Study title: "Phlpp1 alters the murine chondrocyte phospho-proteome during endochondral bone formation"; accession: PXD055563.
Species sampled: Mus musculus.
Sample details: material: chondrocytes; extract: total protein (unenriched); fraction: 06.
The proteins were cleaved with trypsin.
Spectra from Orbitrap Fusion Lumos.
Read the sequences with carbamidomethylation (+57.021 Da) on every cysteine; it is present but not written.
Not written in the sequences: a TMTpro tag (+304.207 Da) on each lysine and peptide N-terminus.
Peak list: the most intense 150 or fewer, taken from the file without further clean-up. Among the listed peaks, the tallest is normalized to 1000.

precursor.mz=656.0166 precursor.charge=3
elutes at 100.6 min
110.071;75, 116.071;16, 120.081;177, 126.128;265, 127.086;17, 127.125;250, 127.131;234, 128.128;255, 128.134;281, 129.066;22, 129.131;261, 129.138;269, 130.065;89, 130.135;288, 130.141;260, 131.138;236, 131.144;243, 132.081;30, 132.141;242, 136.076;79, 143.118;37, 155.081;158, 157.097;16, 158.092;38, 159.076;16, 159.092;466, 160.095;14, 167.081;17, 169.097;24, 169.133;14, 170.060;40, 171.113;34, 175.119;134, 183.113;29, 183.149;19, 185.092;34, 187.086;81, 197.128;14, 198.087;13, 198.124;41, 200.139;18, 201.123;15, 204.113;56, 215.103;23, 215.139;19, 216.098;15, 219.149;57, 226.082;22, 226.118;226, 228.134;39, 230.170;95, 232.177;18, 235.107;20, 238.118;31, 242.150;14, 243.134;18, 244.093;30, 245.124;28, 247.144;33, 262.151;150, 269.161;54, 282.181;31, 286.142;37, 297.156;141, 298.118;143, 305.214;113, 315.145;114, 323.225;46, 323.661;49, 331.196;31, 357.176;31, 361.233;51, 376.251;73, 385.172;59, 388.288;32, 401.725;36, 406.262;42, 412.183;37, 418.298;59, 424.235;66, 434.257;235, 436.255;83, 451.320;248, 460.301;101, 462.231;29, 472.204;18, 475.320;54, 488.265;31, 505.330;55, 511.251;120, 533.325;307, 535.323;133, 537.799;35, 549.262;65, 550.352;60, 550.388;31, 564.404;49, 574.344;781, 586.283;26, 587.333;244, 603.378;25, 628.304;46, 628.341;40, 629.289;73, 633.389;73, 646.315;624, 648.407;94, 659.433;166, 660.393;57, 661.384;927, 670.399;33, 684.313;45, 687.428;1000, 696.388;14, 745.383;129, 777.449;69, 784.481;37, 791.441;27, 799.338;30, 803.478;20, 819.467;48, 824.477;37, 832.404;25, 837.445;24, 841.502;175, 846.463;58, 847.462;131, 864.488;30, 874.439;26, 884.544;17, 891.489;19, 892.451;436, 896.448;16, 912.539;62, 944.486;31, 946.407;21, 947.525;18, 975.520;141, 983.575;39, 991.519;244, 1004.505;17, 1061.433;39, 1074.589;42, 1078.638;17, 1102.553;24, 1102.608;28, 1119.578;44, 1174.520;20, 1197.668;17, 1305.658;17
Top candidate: EVQWQVFVPSAESR
P(correct): 0.99
Modified residues: only the fixed ones
Elemental formula: C83[13C]7H137N21[15N]2O26
Precursor mass error: -0.0 ppm
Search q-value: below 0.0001
Species: Mus musculus
Precursor neutral mass: 1965.028 Da
Ion assignments:
175.119 → y1+
262.151 → y2+
462.231 → y4+
549.262 → y5+
646.315 → y6+
323.661 → y6++
745.383 → y7+
892.451 → y8+
991.519 → y9+
1119.578 → y10+
1305.658 → y11+
434.257 → b1+
533.325 → b2+
661.384 → b3+
847.462 → b4+
975.520 → b5+
1074.589 → b6+
158.092 → y1-NH3+
245.124 → y2-NH3+
628.304 → y6-H2O+
629.289 → y6-NH3+
315.145 → y6-NH3++
874.439 → y8-H2O+
1102.553 → y10-NH3+
406.262 → a1+
505.330 → a2+
633.389 → a3+
819.467 → a4+
947.525 → a5+
157.097 → internal PS-CO
159.076 → internal SA
167.081 → internal PS-H2O
169.133 → internal VP-CO
185.092 → internal PS
197.128 → internal VP
200.139 → internal VQ-CO
219.149 → internal VF-CO
228.134 → internal VQ
247.144 → internal VF
385.172 → internal PSAE
472.204 → internal PSAES
120.081 → imm(F)
159.092 → imm(W)
305.214 → whole tag
126.128 → tag reporter
127.125 → tag reporter
127.131 → tag reporter
128.128 → tag reporter
128.134 → tag reporter
129.131 → tag reporter
129.138 → tag reporter
130.135 → tag reporter
130.141 → tag reporter
131.138 → tag reporter
131.144 → tag reporter
132.141 → tag reporter
160.095 → imm(W) isotope
Further peaks fit a co-eluting peptide: AVQGMLDFDYVCSR [z=3] - b2+ 475.320, b3+ 603.378, y5+ 684.313, b5+ 791.441, y6+ 799.338, y7+ 946.407, y8+ 1061.433, y9+ 1174.520